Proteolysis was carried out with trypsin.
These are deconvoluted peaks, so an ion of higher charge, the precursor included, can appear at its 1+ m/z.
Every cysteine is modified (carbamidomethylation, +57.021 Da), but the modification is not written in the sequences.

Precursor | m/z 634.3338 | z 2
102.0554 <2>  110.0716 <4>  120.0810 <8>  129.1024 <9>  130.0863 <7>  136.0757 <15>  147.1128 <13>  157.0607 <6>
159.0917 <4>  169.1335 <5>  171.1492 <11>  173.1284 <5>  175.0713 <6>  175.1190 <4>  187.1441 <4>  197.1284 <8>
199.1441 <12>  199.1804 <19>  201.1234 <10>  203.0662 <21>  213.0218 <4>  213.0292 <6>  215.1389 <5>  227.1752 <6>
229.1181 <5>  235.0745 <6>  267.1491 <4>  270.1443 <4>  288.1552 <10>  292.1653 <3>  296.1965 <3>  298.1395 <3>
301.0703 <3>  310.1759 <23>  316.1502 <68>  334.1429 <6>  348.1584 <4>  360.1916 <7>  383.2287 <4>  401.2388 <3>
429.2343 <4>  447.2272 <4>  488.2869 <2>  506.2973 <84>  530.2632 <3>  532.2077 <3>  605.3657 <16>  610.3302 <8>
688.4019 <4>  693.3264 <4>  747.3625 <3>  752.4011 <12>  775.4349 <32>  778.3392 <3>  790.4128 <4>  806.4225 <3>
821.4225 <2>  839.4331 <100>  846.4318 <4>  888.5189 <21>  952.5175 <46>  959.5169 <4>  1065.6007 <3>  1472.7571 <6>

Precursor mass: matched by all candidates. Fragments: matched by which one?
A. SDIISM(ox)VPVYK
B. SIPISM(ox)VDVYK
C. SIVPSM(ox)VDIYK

Option A. b and y ions with a match: 11 for A, 3 for B and 3 for C.

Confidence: near certain, 99%
Marked peaks: y7 = 839.43; y4 = 506.30; b3 = 316.15; y8 = 952.52; y7-64 = 775.43; y2 = 310.18; y8-64 = 888.52; b2 = 203.07; int II-28 = 199.18; y5 = 605.37; Y immonium = 136.08; y1 = 147.11; y6 = 752.40; int IS = 201.12; a3 = 288.16; y1-18 = 129.10; int VP = 197.13; y1-17 = 130.09; int PVY = 360.19; int SM(ox)V = 334.14; int II = 227.18; a2 = 175.07; int SM(ox) = 235.07; int DI = 229.12; int IS-28 = 173.13; int VP-28 = 169.13; int ISM(ox) = 348.16; int ISM(ox)V = 447.23; b4 = 429.23; y6-64 = 688.40; y9 = 1065.60; b3-18 = 298.14; y2-18 = 292.17; a4 = 401.24; int VPV = 296.20; y7-18 = 821.42; y4-18 = 488.29